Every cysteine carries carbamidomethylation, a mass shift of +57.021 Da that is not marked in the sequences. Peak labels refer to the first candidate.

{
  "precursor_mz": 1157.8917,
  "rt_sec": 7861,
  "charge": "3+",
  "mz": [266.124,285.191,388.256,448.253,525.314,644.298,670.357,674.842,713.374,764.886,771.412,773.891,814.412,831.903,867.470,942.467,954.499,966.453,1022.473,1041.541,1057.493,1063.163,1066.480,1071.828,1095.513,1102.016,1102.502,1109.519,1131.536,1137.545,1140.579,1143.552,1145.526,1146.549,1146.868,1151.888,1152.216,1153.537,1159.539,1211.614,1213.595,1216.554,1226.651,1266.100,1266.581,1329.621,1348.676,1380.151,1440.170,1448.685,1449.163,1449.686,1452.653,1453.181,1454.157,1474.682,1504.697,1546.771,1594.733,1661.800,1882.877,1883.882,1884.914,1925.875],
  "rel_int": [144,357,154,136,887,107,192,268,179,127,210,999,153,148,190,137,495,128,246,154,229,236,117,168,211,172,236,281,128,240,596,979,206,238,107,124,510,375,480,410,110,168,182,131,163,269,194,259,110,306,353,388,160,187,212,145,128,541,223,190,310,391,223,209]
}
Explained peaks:
m/z 773.89: y14^2
m/z 525.31: y4
m/z 1140.58: y10
m/z 1546.77: y14
m/z 1152.22: parent-NH3^3
m/z 954.50: y9
m/z 1211.61: y11
m/z 285.19: b2
m/z 1448.69: y26^2
m/z 1329.62: y24^2
m/z 674.84: y12^2
m/z 1380.15: y25^2
m/z 1063.16: y28^3
m/z 1925.88: b16
m/z 1348.68: y12
m/z 867.47: y8
m/z 1661.80: y15
m/z 713.37: b5
m/z 1102.02: y19^2
m/z 388.26: y3
m/z 1041.54: b9
m/z 814.41: b6
m/z 266.12: int. QH
m/z 942.47: b8
m/z 448.25: b3
m/z 764.89: y14-H2O^2
m/z 1151.89: parent-H2O^3
m/z 1440.17: y26-NH3^2
Peptide: [+43.0058]-LKYQHTGAVLDCAFYDPTHAWSGGLDHQLK (confidence 98%)
Formula: C156H227N43O46S
Monoisotopic mass: 3470.6466 Da
Precursor mass error: +1.9 ppm
Share of listed intensity explained: 50%
Bond coverage: 17 of 29
From protein: Mitotic checkpoint protein BUB3 (BUB3, O43684)
Protein positions: 51-80
Measured neutral mass: 3470.653 Da
Stretches of unproven order: L1-K2, G7-A8, L10-D11, C12-Y15, P17-T18, G23-D26, Q28-K30

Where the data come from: Sample organism: Homo sapiens. Recorded for this sample: strain: LoVo. Enzymatic digestion was performed using trypsin. The fragments were produced by HCD.